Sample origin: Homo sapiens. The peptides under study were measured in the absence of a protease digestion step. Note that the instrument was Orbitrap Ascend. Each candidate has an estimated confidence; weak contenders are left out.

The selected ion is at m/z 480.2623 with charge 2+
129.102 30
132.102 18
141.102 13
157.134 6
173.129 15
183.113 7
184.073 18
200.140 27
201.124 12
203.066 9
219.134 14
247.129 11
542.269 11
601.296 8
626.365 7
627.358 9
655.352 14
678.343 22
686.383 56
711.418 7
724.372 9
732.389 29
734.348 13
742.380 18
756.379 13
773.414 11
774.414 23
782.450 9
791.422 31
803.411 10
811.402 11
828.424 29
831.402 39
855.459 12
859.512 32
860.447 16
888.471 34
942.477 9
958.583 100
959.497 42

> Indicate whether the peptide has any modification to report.
No, none to report.

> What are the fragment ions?
132.10 is y1, 247.13 is y2, 732.39 is y7, 626.37 is b6, 828.42 is b8, 811.40 is b8-NH3, 200.14 is a2

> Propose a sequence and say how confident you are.
NLKNGVSDI
Match probability: 99%

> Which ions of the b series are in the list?
b6 and b8.

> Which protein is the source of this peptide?
cAMP-dependent protein kinase catalytic subunit beta (PRKACB, P22694), residues 284 to 292.